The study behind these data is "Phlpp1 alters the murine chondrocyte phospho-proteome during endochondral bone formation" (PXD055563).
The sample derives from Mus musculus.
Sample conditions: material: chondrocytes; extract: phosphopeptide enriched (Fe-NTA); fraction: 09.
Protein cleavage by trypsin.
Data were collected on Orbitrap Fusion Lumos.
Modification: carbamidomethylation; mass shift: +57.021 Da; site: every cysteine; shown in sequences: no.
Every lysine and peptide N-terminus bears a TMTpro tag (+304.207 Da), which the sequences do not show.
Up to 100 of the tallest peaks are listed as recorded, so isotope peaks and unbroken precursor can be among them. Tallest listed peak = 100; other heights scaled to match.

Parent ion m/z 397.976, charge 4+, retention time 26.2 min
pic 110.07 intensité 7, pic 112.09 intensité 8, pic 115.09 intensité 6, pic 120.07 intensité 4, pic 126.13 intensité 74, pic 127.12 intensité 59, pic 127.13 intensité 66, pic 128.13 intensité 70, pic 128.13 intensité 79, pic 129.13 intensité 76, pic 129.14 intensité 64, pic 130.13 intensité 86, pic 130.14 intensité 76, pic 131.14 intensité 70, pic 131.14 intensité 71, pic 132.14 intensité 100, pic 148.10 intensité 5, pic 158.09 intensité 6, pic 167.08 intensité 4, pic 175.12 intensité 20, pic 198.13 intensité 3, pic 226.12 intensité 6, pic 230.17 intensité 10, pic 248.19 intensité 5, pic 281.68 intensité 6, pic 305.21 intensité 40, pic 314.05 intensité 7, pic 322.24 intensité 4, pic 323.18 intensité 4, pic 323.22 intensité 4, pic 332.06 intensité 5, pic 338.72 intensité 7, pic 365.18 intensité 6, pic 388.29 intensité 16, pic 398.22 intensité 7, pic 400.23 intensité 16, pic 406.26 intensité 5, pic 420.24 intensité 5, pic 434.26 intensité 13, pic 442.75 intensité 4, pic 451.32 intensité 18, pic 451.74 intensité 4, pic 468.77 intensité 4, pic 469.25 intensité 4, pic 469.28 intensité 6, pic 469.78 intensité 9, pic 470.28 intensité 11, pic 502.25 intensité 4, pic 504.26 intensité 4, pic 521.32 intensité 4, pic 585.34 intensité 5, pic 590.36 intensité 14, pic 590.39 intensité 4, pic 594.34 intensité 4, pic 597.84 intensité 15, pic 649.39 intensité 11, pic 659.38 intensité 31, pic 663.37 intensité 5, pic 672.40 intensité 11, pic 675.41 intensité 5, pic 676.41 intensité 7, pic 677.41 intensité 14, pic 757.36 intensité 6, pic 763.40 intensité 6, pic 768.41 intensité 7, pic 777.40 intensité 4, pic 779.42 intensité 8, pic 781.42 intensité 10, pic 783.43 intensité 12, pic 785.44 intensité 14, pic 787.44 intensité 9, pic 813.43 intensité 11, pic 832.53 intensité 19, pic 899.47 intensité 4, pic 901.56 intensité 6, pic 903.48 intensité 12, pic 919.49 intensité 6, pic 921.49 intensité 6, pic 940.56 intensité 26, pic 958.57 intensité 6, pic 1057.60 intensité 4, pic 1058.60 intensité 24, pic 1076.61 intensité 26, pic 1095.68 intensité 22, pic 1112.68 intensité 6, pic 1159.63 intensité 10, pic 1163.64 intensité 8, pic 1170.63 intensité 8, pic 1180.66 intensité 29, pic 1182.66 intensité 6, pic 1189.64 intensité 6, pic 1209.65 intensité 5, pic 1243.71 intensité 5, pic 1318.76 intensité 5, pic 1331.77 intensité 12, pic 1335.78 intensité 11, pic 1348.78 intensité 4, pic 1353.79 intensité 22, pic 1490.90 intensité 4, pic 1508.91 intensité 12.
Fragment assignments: 451.32 [y(1)]; 832.53 [y(4)]; 434.26 [b(1)]; 590.36 [b(2)]; 757.36 [b(3)]; 590.39 [y(2)-NH3]; 901.56 [y(5)-H3PO4]; 659.38 [b(3)-H3PO4]; 442.75 [b(5)-H3PO4^2]; 406.26 [a(1)]; 112.09 [immonium R-NH3]; 305.21 [tag ion]; 126.13 [reporter ion]; 127.12 [reporter ion]; 127.13 [reporter ion]; 128.13 [reporter ion]; 128.13 [reporter ion]; 129.13 [reporter ion]; 129.14 [reporter ion]; 130.13 [reporter ion]; 130.14 [reporter ion]; 131.14 [reporter ion]; 131.14 [reporter ion]; 132.14 [reporter ion]
Likeliest peptide: ERS[Phospho]PQRK (confidence 0.90)
Calculated mass: 1587.8743 Da
Matched intensity: 62%
Bonds covered: 4 of 6
Protein: Cell division cycle and apoptosis regulator protein 1 (Ccar1, Q8CH18)
Position in protein: 328-334
Precursor neutral mass: 1587.875 Da
Order not fixed by the main ion series: P4-R6